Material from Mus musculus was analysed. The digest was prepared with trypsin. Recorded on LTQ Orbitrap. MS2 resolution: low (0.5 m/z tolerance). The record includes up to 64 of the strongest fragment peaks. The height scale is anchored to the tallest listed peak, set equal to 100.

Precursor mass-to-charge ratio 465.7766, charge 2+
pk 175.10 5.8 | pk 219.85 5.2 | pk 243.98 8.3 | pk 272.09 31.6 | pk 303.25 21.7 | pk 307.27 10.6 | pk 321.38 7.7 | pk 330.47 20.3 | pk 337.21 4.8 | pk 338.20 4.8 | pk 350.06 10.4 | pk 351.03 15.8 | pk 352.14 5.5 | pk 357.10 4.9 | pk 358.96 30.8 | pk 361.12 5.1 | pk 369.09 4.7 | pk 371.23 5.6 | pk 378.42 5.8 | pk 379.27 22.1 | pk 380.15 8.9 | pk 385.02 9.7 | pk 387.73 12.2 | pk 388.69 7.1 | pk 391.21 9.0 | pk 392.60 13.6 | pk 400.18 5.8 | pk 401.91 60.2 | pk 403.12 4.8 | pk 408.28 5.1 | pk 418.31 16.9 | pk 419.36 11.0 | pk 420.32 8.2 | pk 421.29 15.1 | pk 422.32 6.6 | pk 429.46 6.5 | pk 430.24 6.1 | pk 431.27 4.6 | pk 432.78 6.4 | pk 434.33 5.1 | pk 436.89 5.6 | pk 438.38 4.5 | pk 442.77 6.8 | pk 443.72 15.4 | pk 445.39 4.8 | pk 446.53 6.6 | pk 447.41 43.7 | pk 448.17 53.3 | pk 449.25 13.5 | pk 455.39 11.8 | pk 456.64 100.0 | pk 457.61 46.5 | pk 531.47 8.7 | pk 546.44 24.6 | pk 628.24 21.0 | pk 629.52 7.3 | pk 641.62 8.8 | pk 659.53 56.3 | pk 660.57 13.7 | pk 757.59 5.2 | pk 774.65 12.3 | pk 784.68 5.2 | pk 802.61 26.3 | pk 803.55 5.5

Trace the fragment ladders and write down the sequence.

Since the precursor at m/z 465.7766 has charge 2+, its neutral mass is 929.539 Da.

y series, reading in from the C-terminus, initial value water plus a proton (19.018):
y2 303.25: +284.23 = possibly F + H, or H + M(+15.99), or K/Q + R (order not shown)
y3 418.31: +115.06 = D
y4 546.44: +128.13 = K/Q
y5 659.53: +113.09 = L/I
y6 774.65: +115.12 = D
What is left from the last y ion to MH+: 155.90 = V with the terminal +57.02

b series (read from the N-terminus; start 1.007, a proton):
b2 272.09: +271.08 = possibly D + R (order not shown)
b3 385.02: +112.93 = L/I
b5 628.24: +243.22 = possibly D + K/Q, or E + N, or G + W, or R + S (order not shown)
b6 784.68: +156.44 = R
How far from the last b ion to MH+ minus water? 127.86 = K/Q

It matches [Carbamidomethyl]-VDIKDRK, which is 929.529 Da by calculation. The masses do not tell L from I or K from Q, so that choice is not read from the ladders.

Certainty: 85%
Fragment ions: 272.09 is b2, 303.25 is y2, 330.47 is y5^2, 385.02 is b3, 387.73 is y6^2, 418.31 is y3, 456.64 is parent-18^2, 546.44 is y4, 628.24 is b5, 659.53 is y5, 660.57 is y5 iso1, 774.65 is y6, 784.68 is b6